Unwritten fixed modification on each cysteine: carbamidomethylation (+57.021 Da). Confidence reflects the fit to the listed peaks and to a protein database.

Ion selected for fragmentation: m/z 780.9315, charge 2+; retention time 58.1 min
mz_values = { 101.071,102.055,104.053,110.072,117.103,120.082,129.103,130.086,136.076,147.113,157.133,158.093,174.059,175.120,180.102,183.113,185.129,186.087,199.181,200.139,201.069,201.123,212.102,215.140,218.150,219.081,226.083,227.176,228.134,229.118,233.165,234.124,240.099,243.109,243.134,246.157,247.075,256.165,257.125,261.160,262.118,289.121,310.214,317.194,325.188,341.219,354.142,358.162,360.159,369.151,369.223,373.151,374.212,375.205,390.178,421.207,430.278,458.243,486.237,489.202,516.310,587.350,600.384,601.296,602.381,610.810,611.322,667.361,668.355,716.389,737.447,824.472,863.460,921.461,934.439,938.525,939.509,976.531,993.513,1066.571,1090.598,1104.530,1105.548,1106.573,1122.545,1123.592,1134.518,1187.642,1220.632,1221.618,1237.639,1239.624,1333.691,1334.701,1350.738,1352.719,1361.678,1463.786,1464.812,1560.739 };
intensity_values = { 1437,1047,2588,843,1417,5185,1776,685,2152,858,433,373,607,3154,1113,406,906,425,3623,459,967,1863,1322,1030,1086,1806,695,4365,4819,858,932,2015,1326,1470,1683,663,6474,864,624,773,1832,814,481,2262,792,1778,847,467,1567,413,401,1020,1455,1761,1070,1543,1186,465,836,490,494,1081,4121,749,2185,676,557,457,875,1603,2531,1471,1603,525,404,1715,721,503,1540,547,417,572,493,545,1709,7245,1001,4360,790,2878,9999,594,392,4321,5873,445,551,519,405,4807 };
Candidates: {"IIM[Oxidation]PNLFEAGQIAK": "near certain, 99%"}
Monoisotopic mass: 1559.8382 Da; Explained intensity: 29%
Peak annotations: 1350.738 -> b13-CH4SO, 120.082 -> Imm-F, 227.176 -> b2, 1187.642 -> y11, 199.181 -> a2, 104.053 -> Imm-M, 201.123 -> y2-NH3, 129.103 -> y1-H2O, 375.205 -> int NLF, 716.389 -> y7, 863.460 -> y8, 374.212 -> b3, 101.071 -> Imm-Q, 218.150 -> y2, 587.350 -> y6, 102.055 -> Imm-E, 147.113 -> y1, 325.188 -> int PNL, 601.296 -> int PNLFE, 130.086 -> y1-NH3, 257.125 -> int AGQ, 976.531 -> y9, 516.310 -> y5, 310.214 -> b3-CH4SO, 200.139 -> y2-H2O, 1090.598 -> y10
Probably co-isolated: MDLEQNFIINGQNSHGLIAAR/3 at m/z 781.06, with 175.120 -> y1, 246.157 -> y2, 247.075 -> b2, 317.194 -> y3, 360.159 -> b3, 430.278 -> y4, 489.202 -> b4, 600.384 -> y6, 824.472 -> y8, 1066.571 -> y10, 1123.592 -> y11, 1237.639 -> y12

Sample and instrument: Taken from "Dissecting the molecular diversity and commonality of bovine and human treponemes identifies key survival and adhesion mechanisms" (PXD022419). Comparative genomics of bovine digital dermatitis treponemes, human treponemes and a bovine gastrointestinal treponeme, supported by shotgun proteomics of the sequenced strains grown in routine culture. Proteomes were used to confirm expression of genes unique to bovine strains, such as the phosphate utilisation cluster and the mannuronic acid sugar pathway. Sample details: material: cell pellet. Cleaved with trypsin. These spectra were measured on Q Exactive.